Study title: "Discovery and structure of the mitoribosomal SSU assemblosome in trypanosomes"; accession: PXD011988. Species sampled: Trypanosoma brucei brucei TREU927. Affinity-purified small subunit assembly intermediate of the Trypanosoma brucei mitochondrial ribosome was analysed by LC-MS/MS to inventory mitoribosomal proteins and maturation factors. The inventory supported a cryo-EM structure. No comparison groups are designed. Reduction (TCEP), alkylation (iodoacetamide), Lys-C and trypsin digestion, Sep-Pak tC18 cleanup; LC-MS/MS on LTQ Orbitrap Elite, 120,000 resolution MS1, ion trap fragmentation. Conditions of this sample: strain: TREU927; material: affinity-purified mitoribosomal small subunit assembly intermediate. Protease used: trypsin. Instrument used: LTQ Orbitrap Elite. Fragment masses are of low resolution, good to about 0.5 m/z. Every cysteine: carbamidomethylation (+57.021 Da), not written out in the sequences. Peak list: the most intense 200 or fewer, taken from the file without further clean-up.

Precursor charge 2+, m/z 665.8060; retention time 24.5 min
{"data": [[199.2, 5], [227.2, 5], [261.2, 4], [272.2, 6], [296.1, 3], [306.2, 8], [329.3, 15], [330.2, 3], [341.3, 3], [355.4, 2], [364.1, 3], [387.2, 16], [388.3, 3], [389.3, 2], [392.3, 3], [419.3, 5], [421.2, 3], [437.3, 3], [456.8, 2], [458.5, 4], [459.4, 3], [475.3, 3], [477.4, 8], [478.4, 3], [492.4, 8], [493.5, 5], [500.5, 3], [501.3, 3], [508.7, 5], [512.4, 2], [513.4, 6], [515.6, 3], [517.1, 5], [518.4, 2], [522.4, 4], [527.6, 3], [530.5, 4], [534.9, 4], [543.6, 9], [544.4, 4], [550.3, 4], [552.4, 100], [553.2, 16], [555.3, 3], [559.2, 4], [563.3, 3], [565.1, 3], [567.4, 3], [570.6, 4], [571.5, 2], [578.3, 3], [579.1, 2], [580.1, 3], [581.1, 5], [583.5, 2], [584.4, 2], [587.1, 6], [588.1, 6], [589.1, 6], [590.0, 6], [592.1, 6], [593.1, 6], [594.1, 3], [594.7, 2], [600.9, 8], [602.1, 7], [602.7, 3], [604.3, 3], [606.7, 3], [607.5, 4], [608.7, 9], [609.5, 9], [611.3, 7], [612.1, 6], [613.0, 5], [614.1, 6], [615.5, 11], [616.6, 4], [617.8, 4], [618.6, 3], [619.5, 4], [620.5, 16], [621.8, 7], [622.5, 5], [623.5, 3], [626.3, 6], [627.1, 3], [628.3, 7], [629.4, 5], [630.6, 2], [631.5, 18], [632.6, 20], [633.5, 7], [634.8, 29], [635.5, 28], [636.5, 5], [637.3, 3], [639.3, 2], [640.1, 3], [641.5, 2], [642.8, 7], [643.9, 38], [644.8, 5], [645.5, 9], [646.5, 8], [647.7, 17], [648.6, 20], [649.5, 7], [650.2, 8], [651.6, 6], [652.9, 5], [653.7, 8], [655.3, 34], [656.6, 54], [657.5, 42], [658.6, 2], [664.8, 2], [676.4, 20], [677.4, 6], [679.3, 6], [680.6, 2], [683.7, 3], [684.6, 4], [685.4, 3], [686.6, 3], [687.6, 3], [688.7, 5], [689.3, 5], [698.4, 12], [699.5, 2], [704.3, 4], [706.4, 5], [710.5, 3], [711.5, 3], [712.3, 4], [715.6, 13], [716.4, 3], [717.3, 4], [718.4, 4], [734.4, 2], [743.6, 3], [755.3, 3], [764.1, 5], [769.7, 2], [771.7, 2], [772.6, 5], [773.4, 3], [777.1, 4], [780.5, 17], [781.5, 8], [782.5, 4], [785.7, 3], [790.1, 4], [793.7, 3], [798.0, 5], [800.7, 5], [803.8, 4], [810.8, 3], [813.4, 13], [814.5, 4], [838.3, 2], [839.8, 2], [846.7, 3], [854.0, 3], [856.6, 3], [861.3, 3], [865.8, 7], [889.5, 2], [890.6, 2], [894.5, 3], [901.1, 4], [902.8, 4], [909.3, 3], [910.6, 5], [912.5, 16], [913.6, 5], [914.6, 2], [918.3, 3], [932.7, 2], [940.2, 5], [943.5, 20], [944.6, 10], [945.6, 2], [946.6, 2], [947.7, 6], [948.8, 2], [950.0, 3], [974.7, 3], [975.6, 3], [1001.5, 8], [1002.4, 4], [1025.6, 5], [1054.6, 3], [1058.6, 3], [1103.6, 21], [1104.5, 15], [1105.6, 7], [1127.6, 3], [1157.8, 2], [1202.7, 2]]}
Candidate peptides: {"IICYCQYGPR selected as M+1": "fairly high, 90%"}
Modified residues: only the fixed ones
Formula: C58H88N16O16S2
Theoretical neutral mass: 1328.6006 Da
Stretches of unproven order: P9-R10
Peaks accounted for: 272.2 [y2+]; 329.3 [y3+]; 387.2 [b3+]; 388.3 [b3+ M+1]; 492.4 [y4+]; 552.4 [y8++]; 620.5 [y5+]; 656.6 [precursor-H2O++]; 710.5 [b5+]; 780.5 [y6+]; 781.5 [y6+ M+1]; 943.5 [y7+]; 944.6 [y7+ M+1]; 1001.5 [b7+]; 1002.4 [b7+ M+1]; 1058.6 [b8+]; 1103.6 [y8+]; 1104.5 [y8+ M+1]